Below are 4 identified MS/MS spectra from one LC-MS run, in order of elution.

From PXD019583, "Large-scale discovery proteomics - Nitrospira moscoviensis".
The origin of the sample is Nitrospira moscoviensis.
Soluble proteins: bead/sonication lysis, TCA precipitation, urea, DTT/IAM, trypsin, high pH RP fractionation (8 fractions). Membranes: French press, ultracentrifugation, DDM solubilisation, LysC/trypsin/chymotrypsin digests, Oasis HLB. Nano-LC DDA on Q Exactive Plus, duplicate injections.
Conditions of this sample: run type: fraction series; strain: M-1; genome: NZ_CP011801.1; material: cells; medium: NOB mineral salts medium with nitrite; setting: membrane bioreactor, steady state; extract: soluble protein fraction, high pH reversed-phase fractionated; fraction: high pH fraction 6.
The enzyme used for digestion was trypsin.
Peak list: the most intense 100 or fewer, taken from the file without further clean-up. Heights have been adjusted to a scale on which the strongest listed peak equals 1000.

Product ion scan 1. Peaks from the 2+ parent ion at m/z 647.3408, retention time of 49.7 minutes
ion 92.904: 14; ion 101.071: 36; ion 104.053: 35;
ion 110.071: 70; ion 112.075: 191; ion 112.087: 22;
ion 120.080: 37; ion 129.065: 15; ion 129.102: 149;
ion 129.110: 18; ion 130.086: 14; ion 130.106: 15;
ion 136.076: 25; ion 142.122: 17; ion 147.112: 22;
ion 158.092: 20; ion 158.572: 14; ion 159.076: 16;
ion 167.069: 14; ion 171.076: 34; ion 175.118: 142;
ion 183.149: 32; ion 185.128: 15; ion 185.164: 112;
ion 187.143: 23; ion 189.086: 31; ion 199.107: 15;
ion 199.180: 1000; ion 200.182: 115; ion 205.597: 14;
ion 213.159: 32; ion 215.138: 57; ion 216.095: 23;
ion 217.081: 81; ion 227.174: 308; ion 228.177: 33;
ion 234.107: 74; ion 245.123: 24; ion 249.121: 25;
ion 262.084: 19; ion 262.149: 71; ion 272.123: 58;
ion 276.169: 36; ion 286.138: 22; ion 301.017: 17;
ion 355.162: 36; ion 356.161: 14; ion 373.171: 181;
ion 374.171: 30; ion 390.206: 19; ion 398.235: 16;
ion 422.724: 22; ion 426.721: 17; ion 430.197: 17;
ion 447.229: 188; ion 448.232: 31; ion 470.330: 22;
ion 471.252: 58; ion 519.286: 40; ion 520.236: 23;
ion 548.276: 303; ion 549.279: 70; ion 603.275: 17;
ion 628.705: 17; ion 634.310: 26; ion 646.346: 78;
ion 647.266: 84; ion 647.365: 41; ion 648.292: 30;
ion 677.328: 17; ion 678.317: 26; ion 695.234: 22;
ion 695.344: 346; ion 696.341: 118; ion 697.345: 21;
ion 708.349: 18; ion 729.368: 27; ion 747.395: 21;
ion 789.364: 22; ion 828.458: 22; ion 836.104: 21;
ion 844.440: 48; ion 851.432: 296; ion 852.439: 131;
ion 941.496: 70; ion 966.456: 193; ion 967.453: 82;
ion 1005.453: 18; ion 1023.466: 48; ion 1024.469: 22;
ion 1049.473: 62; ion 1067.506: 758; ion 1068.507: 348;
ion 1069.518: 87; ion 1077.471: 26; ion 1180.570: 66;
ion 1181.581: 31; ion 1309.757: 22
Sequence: IITDK[Formyl]FTGQSR (90%)
Modified residues: formylation on K5
Chemical formula: C56H92N16O19
Precursor mass error: -4.2 ppm
Intensity explained: 72%
Stretches of unproven order: none
Assigned peaks: [(101.07, "imm(Q)"), (112.09, "imm(R-NH3)"), (120.08, "imm(F)"), (158.09, "y1-NH3"), (159.08, "internal TG"), (175.12, "y1"), (187.14, "internal IT-CO"), (189.09, "internal TD-CO"), (199.18, "a2"), (200.18, "a2 iso1"), (215.14, "internal IT"), (216.10, "internal QS"), (217.08, "internal TD"), (227.17, "b2"), (228.18, "b2 iso1"), (245.12, "y2-NH3"), (249.12, "internal FT"), (262.15, "y2"), (272.12, "internal DK[Formyl]"), (373.17, "internal TDK[Formyl]"), (374.17, "internal TDK[Formyl] iso1"), (390.21, "y3"), (447.23, "y4"), (448.23, "y4 iso1"), (520.24, "internal TDK[Formyl]F"), (548.28, "y5"), (549.28, "y5 iso1"), (677.33, "y6-H2O"), (678.32, "y6-NH3"), (695.34, "y6"), (696.34, "y6 iso1"), (697.35, "y6 iso2"), (851.43, "y7"), (852.44, "y7 iso1"), (966.46, "y8"), (967.45, "y8 iso1"), (1067.51, "y9"), (1068.51, "y9 iso1"), (1069.52, "y9 iso2")]

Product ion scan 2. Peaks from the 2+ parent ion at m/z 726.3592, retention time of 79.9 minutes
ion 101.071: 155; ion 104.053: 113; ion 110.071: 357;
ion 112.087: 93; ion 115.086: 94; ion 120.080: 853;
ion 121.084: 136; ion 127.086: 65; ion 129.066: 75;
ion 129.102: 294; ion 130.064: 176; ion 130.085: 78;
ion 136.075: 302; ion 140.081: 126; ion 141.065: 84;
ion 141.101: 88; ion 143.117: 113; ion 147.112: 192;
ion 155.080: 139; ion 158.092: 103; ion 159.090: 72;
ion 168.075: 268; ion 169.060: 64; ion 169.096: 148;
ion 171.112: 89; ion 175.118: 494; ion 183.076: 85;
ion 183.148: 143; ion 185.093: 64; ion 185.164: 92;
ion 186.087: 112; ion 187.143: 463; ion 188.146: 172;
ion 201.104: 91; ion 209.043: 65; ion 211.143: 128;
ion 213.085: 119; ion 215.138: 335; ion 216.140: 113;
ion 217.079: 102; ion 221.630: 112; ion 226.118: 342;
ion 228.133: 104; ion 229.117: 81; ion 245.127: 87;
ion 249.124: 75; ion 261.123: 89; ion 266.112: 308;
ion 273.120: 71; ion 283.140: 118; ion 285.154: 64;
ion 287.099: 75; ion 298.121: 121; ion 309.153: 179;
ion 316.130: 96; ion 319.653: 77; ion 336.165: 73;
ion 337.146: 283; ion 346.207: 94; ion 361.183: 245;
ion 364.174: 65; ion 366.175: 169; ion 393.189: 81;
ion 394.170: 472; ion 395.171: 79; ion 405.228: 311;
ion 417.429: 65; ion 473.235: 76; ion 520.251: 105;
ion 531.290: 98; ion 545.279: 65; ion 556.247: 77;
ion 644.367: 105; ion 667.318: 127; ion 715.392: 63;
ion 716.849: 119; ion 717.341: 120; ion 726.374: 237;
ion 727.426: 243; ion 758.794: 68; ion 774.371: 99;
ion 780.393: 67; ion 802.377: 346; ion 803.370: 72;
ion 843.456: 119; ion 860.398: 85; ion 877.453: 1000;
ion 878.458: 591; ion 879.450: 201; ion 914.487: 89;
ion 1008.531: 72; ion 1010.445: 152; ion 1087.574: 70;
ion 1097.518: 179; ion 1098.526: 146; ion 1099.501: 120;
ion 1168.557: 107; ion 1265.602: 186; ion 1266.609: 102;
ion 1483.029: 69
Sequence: QGPAGYPIFDVMR at M+1 (99%)
Modified residues: none
Chemical formula: C66H99N17O18S
Intensity explained: 46%
Stretches of unproven order: Q1-G2, G5-Y6, V11-M12
Assigned peaks: [(101.07, "a1"), (104.05, "imm(M)"), (112.09, "imm(R-NH3)"), (120.08, "imm(F)"), (121.08, "imm(F) iso1"), (136.08, "imm(Y)"), (158.09, "a2"), (168.08, "b2-H2O"), (169.06, "b2-NH3"), (175.12, "y1"), (186.09, "b2"), (226.12, "internal GPA"), (266.11, "b3-NH3"), (283.14, "b3"), (336.17, "b4-H2O"), (337.15, "b4-NH3"), (393.19, "b5-H2O"), (394.17, "b5-NH3"), (395.17, "b5-NH3 iso1"), (405.23, "y3"), (473.24, "internal PIFD"), (520.25, "y4"), (556.25, "b6-H2O"), (667.32, "y5"), (716.85, "p-H2O++"), (717.34, "p-NH3++"), (780.39, "y6"), (877.45, "y7"), (878.46, "y7 iso1"), (1097.52, "y9"), (1098.53, "y9 iso1"), (1168.56, "y10")]

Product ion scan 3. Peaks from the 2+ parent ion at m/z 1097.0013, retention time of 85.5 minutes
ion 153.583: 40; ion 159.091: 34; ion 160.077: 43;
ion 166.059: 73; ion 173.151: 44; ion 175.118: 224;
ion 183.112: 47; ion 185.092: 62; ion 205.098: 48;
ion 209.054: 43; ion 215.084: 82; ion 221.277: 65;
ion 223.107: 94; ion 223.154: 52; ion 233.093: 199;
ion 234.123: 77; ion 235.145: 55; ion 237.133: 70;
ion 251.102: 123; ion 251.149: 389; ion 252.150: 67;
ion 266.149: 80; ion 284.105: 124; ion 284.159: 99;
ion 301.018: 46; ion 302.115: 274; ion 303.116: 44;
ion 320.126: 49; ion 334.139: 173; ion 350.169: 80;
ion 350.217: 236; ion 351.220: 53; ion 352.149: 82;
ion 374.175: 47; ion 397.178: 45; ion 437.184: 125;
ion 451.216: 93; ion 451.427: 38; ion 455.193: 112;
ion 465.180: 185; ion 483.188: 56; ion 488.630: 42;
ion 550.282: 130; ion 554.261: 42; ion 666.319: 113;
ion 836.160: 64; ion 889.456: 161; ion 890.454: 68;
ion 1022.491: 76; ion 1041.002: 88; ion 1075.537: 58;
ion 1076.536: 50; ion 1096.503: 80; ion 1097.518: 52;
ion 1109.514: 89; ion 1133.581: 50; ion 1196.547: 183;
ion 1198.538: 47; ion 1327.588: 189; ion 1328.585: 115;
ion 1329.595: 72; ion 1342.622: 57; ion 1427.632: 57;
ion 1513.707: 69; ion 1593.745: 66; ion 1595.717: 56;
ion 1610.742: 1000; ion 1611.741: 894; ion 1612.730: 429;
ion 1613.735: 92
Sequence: MTSYVPSVMSSLNEQTFDR at M+1 (99%)
Modified residues: none
Chemical formula: C93H146N24O33S2
Intensity explained: 59%
Stretches of unproven order: M1-T2, P6-V8, L12-E14, Q15-D18
Assigned peaks: [(175.12, "y1"), (185.09, "internal PS"), (205.10, "a2"), (215.08, "b2-H2O"), (223.11, "internal SY-CO"), (233.09, "b2"), (251.10, "internal SY"), (266.15, "internal VPS-H2O"), (284.16, "internal VPS"), (302.12, "b3-H2O"), (303.12, "b3-H2O iso1"), (320.13, "b3"), (334.14, "internal TSY-H2O"), (350.17, "internal SYV"), (352.15, "internal TSY"), (451.22, "internal TSYV"), (455.19, "a4"), (465.18, "b4-H2O"), (483.19, "b4"), (666.32, "y5"), (1022.49, "y8"), (1096.50, "p++"), (1109.51, "y9"), (1196.55, "y10"), (1327.59, "y11"), (1328.59, "y11 iso1"), (1329.60, "y11 iso2"), (1610.74, "y14"), (1611.74, "y14 iso1")]

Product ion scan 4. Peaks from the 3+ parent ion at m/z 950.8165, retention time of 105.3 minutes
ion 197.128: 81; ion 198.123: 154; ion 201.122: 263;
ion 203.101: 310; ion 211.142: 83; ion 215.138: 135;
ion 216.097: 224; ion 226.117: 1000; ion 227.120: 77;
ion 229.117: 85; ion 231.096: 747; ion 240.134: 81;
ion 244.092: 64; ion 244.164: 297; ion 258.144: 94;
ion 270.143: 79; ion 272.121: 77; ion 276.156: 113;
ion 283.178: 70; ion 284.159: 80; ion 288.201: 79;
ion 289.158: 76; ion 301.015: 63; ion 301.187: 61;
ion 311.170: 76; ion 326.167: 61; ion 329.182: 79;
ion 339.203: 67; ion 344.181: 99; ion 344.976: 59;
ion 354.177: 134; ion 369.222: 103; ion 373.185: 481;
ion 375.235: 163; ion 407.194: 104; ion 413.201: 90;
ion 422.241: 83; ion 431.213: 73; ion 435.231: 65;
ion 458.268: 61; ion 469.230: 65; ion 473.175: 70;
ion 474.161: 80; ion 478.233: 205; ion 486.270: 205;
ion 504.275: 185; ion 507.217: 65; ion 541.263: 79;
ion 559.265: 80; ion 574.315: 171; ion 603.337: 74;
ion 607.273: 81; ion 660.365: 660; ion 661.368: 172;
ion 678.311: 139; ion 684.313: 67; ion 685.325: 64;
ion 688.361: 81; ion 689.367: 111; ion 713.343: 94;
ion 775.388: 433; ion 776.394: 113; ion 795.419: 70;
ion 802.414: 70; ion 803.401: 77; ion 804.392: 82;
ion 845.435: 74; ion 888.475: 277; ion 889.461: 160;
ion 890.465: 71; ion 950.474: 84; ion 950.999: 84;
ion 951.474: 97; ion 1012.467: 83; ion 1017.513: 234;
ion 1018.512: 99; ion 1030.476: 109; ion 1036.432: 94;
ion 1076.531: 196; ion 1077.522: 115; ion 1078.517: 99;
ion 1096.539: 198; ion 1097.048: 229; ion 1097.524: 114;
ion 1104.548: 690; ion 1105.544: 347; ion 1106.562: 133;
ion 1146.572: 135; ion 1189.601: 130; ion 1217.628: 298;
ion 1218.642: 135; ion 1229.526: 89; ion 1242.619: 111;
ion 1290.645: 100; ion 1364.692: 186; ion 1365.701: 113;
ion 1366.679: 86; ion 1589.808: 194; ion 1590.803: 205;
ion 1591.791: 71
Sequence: GTGISSDIESTIVPQFLSEIDGVESLR at M+1 (99%)
Modified residues: none
Chemical formula: C123H201N31O46
Intensity explained: 43%
Stretches of unproven order: G1-G3, S5-V13, P14-Q15, L26-R27
Assigned peaks: [(216.10, "b3"), (240.13, "internal GIS-H2O"), (258.14, "internal GIS"), (272.12, "internal DGV"), (288.20, "y2"), (301.19, "a4"), (311.17, "b4-H2O"), (329.18, "b4"), (373.19, "internal PQF"), (375.24, "y3"), (431.21, "internal IEST"), (486.27, "y4-H2O"), (504.28, "y4"), (603.34, "y5"), (660.37, "y6"), (661.37, "y6 iso1"), (713.34, "b8-H2O"), (775.39, "y7"), (776.39, "y7 iso1"), (795.42, "y14++"), (888.48, "y8"), (950.47, "p+++"), (1017.51, "y9"), (1018.51, "y9 iso1"), (1030.48, "b11-H2O"), (1104.55, "y10"), (1105.54, "y10 iso1"), (1217.63, "y11"), (1218.64, "y11 iso1"), (1242.62, "b13-H2O"), (1364.69, "y12"), (1365.70, "y12 iso1"), (1589.81, "y14"), (1590.80, "y14 iso1")]